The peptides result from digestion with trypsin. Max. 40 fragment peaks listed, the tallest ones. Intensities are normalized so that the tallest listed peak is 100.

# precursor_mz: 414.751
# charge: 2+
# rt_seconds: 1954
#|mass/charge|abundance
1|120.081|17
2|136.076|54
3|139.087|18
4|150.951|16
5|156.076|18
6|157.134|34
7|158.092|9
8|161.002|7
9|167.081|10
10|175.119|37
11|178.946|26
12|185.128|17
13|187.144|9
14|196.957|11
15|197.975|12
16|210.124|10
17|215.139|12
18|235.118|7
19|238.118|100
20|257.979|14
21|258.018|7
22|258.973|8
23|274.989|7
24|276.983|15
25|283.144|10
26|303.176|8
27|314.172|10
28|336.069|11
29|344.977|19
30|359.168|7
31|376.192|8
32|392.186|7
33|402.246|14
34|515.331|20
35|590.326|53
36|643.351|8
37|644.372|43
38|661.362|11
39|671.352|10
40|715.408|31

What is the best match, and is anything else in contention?
LAEIVQR
Certainty: almost certain

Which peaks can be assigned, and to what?
ion	m/z
y1	175.12
y2	303.18
y3	402.25
y4	515.33
y5	644.37
y6	715.41
b2	185.13
b3	314.17
y1-NH3	158.09
a2	157.13

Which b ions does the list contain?
b2 and b3.

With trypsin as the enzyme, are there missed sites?
None present.

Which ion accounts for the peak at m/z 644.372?
Assignment for m/z 644.372: y5, i.e. the last 5 residues (EIVQR), charge 1+.

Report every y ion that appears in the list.
y1, y2, y3, y4, y5 and y6.